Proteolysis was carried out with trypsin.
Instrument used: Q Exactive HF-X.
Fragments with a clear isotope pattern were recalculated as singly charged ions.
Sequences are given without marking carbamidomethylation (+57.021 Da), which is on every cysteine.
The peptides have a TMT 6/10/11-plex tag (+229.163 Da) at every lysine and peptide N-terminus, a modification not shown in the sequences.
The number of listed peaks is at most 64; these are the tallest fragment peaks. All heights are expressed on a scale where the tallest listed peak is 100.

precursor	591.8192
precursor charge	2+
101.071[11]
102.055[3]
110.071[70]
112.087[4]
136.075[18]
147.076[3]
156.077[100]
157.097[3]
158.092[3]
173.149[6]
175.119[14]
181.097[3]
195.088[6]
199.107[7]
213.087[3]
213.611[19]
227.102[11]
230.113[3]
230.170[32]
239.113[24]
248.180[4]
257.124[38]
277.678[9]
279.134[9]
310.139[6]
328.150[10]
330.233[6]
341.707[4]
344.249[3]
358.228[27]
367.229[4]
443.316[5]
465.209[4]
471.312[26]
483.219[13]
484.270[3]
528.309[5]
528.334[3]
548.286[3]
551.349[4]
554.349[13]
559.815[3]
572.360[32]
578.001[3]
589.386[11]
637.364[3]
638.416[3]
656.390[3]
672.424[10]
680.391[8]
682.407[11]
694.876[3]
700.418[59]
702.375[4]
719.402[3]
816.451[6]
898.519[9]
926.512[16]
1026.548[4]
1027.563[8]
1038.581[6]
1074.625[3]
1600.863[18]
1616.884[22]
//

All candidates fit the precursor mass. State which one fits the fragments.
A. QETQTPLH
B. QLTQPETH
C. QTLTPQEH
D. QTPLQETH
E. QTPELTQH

Selected: B, QLTQPETH. b and y ions with a match: 3 for A, 9 for B, 5 for C, 5 for D and 3 for E.

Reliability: secure, 99%
Fragment matches: {"101.071": "imm(Q)", "102.055": "imm(E)", "110.071": "imm(H)", "156.077": "y1", "199.107": "internal PE-CO", "227.102": "internal PE", "230.113": "internal TQ", "230.170": "whole tag", "239.113": "y2-H2O", "257.124": "y2", "310.139": "internal PET-H2O", "328.150": "internal PET", "330.233": "a1", "358.228": "b1", "443.316": "a2", "465.209": "y4-H2O", "471.312": "b2", "483.219": "y4", "554.349": "b3-H2O", "572.360": "b3", "672.424": "a4", "682.407": "b4-H2O", "700.418": "b4", "898.519": "a6", "926.512": "b6", "1027.563": "b7"}